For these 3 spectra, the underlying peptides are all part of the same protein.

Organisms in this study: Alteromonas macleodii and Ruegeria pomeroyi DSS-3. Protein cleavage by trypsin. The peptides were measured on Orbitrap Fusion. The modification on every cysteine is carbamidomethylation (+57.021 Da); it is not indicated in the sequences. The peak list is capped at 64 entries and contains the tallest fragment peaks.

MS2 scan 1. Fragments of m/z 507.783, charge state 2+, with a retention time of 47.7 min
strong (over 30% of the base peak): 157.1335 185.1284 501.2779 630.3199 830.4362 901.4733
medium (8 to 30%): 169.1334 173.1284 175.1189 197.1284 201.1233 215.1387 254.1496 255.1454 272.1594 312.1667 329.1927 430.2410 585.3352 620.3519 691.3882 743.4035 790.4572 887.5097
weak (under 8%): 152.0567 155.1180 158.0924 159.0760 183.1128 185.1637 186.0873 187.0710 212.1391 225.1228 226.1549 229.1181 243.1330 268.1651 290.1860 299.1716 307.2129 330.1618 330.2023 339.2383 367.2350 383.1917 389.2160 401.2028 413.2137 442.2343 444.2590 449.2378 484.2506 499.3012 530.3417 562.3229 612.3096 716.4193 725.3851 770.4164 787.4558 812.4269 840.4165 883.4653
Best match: IASIEATGPR
P(correct): 99%
Peak annotations: 157.13 a2, 158.09 y1-NH3, 159.08 internal AS, 173.13 internal SI-CO, 175.12 y1, 183.11 internal SI-H2O, 185.13 b2, 201.12 internal SI, 215.14 internal IE-CO, 225.12 internal IE-H2O, 243.13 internal IE, 254.15 b3-H2O, 255.15 y2-NH3, 272.16 b3, 312.17 y3-NH3, 329.19 y3, 367.24 b4-H2O, 401.20 internal ASIE, 413.21 y4-NH3, 430.24 y4, 442.23 y9-H2O^2+, 484.25 y5-NH3, 501.28 y5, 612.31 y6-H2O, 630.32 y6, 725.39 b8-H2O, 812.43 y8-H2O, 830.44 y8, 883.47 y9-H2O, 901.47 y9
Further peaks fit a co-eluting peptide: KPVAGFIAGR (2+, m/z 508.31): 226.15 b2, 620.35 y6, 691.39 y7, 790.46 y8, 887.51 y9

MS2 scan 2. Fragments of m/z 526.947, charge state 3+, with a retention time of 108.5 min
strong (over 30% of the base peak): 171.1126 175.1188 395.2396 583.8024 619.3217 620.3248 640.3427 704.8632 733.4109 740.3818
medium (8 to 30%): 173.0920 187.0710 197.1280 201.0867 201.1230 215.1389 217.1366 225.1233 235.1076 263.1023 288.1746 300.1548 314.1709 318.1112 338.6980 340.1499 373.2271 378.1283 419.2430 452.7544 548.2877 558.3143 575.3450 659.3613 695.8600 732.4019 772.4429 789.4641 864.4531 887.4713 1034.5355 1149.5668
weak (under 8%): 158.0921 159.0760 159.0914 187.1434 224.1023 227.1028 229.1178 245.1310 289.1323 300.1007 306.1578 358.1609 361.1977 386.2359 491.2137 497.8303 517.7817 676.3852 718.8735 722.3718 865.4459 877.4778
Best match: VAELDFDLTPFRR
P(correct): 99%
Peak annotations: 158.09 y1-NH3, 171.11 b2, 173.09 internal AE-CO, 175.12 y1, 187.14 internal LT-CO, 197.13 internal LT-H2O, 201.09 internal AE, 201.12 internal LD-CO, 215.14 internal LT, 229.12 internal LD, 235.11 internal DF-CO, 263.10 internal DF, 288.17 y4^2+, 300.15 b3, 314.17 internal AEL, 338.70 y5^2+, 340.15 internal ELD-H2O, 358.16 internal ELD, 378.13 internal DFD, 386.24 y6-H2O^2+, 395.24 y6^2+, 452.75 y7^2+, 491.21 internal LDFD, 558.31 y4-NH3, 575.35 y4, 583.80 y9^2+, 640.34 y10^2+, 659.36 y5-NH3, 676.39 y5, 695.86 y11-H2O^2+, 704.86 y11^2+, 740.38 y12^2+, 772.44 y6-NH3, 887.47 y7-NH3, 1034.54 y8-NH3, 1149.57 y9-NH3

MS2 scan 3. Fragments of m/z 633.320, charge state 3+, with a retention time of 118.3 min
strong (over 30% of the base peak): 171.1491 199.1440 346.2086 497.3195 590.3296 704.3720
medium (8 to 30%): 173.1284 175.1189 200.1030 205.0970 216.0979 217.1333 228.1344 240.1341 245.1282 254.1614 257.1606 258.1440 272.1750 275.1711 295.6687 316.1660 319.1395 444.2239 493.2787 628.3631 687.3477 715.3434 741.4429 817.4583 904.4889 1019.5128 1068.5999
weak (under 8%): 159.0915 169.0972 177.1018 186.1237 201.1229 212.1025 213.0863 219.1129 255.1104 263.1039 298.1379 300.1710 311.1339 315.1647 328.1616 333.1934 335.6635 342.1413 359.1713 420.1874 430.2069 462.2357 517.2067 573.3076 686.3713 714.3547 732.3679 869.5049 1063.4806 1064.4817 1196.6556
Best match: VVFGNTGGFDSLNPFAQK
P(correct): 99%
Peak annotations: 171.15 a2, 173.13 internal SL-CO, 177.10 internal FG-CO, 199.14 b2, 200.10 internal AQ, 201.12 internal SL, 205.10 internal FG, 212.10 internal NP, 216.10 internal NT, 217.13 internal PF-CO, 219.11 internal FA, 228.13 internal LN, 245.13 internal PF, 257.16 y2-H2O, 258.14 y2-NH3, 263.10 internal FD, 275.17 y2, 295.67 y5^2+, 315.16 internal SLN, 316.17 internal PFA, 319.14 internal FGN, 346.21 b3, 359.17 internal NPF, 420.19 internal FGNT, 430.21 internal NPFA, 444.22 internal PFAQ, 493.28 y4, 573.31 y5-NH3, 590.33 y5, 687.35 y6-NH3, 704.37 y6, 714.35 b8-H2O, 715.34 b8-NH3, 732.37 b8, 817.46 y7, 904.49 y8, 1019.51 y9, 1063.48 b11-H2O, 1064.48 b11-H2O iso1

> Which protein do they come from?
ABC transporter, periplasmic substrate-binding protein (SPO2066, Q5LRQ9, Ruegeria pomeroyi).

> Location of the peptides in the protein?
VVFGNTGGFDSLNPFAQK (61-78), IASIEATGPR (164-173), VAELDFDLTPFRR (483-495).

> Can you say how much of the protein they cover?
Of 604 residues, they cover 41 (7%).